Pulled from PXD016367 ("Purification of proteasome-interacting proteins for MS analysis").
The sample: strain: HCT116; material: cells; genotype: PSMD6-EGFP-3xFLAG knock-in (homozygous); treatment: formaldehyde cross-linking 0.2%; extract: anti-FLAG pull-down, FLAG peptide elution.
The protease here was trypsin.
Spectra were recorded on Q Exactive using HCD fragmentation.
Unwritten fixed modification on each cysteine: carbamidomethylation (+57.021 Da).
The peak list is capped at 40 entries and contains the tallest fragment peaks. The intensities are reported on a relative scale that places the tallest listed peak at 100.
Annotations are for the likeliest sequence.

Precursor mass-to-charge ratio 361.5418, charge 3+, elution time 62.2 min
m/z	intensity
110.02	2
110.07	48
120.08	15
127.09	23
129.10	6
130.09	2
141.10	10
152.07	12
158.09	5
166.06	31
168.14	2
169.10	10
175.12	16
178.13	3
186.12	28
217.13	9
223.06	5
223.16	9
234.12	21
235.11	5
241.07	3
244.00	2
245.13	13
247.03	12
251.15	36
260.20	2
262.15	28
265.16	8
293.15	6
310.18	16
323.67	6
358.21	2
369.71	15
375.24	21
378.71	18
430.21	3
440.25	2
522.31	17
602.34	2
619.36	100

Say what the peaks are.
* 175.12 = y1
* 262.15 = y2
* 375.24 = y3
* 522.31 = y4
* 619.36 = y5
* 310.18 = y5(2+)
* 378.71 = y6(2+)
* 158.09 = y1-NH3
* 245.13 = y2-NH3
* 358.21 = y3-NH3
* 369.71 = y6-H2O(2+)
* 186.12 = a2
* 223.16 = internal IH-CO
* 251.15 = internal IH
* 110.07 = immonium H
* 120.08 = immonium F

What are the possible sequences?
{"NVIHPFLSR": 0.99}

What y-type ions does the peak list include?
y1, y2, y3, y4, y5 and y6.

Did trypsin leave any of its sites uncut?
None present.

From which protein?
Valine--tRNA ligase (VARS1, P26640), residues 563 to 571.

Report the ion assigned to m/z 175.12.
Ion: y1. m/z: 175.12. Corresponds to the last residue (R), charge 1+.